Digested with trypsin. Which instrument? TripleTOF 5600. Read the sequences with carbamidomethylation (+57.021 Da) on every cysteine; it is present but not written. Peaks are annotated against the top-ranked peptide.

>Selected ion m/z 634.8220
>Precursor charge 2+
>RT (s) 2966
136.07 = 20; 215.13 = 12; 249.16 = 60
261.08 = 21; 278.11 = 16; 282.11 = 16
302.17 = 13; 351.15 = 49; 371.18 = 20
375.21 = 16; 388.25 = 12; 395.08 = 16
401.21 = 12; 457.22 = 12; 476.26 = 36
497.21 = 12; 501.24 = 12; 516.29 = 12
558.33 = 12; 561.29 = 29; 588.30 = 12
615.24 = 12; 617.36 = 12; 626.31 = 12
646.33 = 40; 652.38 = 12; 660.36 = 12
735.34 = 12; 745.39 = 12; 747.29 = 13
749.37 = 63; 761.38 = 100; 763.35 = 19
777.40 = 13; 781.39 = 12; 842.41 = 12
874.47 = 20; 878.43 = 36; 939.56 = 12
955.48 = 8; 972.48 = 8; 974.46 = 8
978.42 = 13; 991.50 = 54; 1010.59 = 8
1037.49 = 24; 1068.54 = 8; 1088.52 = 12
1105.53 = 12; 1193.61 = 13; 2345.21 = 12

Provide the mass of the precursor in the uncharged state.
(m/z − 1.00728) × 2 = 1267.629 Da.

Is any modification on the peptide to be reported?
The answer is no.

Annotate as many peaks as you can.
y5 561.29
y7 +ST 749.37
y9 +LE 991.50
y10 +N 1105.53
b2 +YN 278.11
y9-NH3 974.46
y10-NH3 1088.52
b2-NH3 261.08

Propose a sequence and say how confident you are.
- YNLESTGESLR (0.99)

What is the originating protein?
Protein ANTHESIS POMOTING FACTOR 1 (APRF1, Q9LYK6), residues 87 to 97 (not unique: other genes encoding it, 1).

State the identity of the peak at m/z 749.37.
m/z 749.37: y7, the last 7 residues (STGESLR), charge 1+.